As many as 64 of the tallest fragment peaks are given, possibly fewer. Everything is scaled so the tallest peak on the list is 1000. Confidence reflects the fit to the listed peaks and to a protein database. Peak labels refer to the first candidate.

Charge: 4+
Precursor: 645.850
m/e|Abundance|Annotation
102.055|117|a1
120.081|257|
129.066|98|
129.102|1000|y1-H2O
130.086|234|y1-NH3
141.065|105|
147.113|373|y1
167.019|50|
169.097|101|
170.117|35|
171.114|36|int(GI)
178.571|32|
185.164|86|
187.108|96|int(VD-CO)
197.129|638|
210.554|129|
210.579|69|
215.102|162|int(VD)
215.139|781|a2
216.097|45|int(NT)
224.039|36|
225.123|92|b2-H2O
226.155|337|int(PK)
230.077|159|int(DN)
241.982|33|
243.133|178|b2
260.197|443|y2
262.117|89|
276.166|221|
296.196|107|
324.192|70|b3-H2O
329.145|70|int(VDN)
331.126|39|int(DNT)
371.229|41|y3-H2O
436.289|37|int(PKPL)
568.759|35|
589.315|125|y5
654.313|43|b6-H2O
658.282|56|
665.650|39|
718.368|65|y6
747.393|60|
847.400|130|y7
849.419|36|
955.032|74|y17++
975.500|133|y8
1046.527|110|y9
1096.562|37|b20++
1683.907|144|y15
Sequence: ELVDNTPKPLKEGIAKEEAEELK 99%
PTMs: none; Molecular formula: C113H190N28O40; Monoisotopic mass: 2579.3694 Da; Bond coverage: 11 of 22; Precursor neutral mass: 2579.371 Da; Stretches of unproven order: E1-L2, V3-T6, P7-K8, P9-I14, A19-E20

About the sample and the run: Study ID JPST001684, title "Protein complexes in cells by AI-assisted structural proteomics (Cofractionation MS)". The sample derives from Bacillus subtilis subsp. subtilis str. 168. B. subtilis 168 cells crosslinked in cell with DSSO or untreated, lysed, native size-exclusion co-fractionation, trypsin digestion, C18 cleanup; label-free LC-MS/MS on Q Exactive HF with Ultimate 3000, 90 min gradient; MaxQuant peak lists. Sample details: strain: 168. Enzyme used for proteolysis: trypsin.